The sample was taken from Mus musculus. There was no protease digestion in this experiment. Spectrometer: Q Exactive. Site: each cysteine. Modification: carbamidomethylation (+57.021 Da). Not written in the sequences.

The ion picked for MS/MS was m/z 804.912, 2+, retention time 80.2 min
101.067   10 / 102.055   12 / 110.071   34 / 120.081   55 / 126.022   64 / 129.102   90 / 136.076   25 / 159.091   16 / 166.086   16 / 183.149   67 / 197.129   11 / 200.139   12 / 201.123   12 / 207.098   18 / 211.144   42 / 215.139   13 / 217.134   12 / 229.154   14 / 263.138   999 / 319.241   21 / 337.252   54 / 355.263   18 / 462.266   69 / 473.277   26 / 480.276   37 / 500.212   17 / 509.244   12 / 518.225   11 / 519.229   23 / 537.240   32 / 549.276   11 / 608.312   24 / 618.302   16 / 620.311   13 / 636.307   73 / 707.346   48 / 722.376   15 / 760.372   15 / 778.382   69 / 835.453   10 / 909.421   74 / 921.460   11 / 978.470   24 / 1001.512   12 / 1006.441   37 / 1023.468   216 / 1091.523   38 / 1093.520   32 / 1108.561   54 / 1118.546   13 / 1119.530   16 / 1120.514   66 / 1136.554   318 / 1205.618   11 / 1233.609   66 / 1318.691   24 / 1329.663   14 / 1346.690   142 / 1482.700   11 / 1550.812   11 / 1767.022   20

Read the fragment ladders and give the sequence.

The precursor is at m/z 804.912, its charge is 2+, and its neutral mass is 1607.809 Da.

y ions read from the C-terminal end; the starting point is water plus a proton (19.018):
y1 166.086: +147.068 = F
y2 263.138: +97.052 = P
y4 473.277: +210.139 = a gap that fits L/I + P (order open)
MH+ exceeds the last y ion by 1135.54, corresponding to an unread stretch

In the b series, reading runs from the N-terminus and begins at a proton (1.007):
b 537.240: +536.233 = an unread stretch
b 636.307: +99.067 = V
b 707.346: +71.039 = A
b 778.382: +71.036 = A
b 909.421: +131.039 = M
b 1023.468: +114.047 = N
b 1136.554: +113.086 = L/I
b 1233.609: +97.055 = P
b 1346.690: +113.081 = L/I
The gap from the last b ion to the whole peptide (MH+, less water) is 244.12, which corresponds to a gap that fits F + P, or L/I + M (order open)

The steps fix <gap 536.233>VAAMNLPLPF, where a mass stands for residues that they leave open. L = Leu or Ile.

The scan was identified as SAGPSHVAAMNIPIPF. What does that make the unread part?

The gap of 536.233 is SAGPSH, calculated 536.234.
Its calculated mass is 1607.813 Da, and the precursor gives 1607.809.

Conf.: firm, 99%
Matched peaks:
110.07	H immonium
120.08	F immonium
166.09	y1
183.15	internal-IP-CO
211.14	internal-IP
263.14	y2
473.28	y4
509.24	a6
519.23	b6-H2O
537.24	b6
608.31	a7
618.30	b7-H2O
636.31	b7
707.35	b8
722.38	b15++
760.37	b9-H2O
778.38	b9
909.42	b10
1006.44	b11-NH3
1023.47	b11
1108.56	a12
1118.55	b12-H2O
1119.53	b12-NH3
1136.55	b12
1233.61	b13
1318.69	a14
1329.66	b14-NH3
1346.69	b14